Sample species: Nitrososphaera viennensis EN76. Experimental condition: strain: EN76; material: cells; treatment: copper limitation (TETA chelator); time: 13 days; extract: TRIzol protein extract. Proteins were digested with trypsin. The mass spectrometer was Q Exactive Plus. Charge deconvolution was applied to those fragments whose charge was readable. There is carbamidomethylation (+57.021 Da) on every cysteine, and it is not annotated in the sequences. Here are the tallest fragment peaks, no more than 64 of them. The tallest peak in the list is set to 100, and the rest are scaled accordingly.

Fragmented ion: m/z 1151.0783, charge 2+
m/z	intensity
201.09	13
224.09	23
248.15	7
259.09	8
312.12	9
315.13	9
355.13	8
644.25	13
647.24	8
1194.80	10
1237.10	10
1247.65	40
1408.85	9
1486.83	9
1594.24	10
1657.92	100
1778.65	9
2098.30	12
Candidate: EAEENAPSIIFIDEIDSIAPK
Certainty: 0.60
Assignments: 201.09 b2, 259.09 internal EE, 312.12 b3-H2O, 315.13 internal ENA, 644.25 b6, 1247.65 y11, 1657.92 y15